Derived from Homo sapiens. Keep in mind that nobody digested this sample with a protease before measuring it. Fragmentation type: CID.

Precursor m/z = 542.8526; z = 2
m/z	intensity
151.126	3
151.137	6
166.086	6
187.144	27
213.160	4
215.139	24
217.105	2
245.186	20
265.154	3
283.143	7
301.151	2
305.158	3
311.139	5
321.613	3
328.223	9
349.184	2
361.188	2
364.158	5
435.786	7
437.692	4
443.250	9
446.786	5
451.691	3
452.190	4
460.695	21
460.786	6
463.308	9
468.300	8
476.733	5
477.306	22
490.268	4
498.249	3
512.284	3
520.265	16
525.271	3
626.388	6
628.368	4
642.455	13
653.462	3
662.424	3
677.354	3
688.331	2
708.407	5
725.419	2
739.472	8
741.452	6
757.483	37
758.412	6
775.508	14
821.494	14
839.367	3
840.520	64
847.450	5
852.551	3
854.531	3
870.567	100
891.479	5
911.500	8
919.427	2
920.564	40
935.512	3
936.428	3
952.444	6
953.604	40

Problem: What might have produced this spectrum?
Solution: TLLDGKLVLL
Posterior probability: 0.99

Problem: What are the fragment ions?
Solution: 187.144: a2, 213.160: internal-LV, 215.139: b2, 245.186: y2, 301.151: internal-DGK, 328.223: b3, 435.786: y8^2+, 443.250: b4, 468.300: b9-H2O^2+, 477.306: b9^2+, 628.368: b6, 642.455: y6, 739.472: y7-H2O, 741.452: b7, 757.483: y7, 840.520: b8, 852.551: y8-H2O, 870.567: y8, 953.604: b9
Probably co-isolated: YFLKGVLVF, 2+, precursor 543.32. Ions: 166.086: y1, 265.154: y2, 311.139: b2, 662.424: y6, 708.407: b6, 775.508: y7, 821.494: b7, 920.564: b8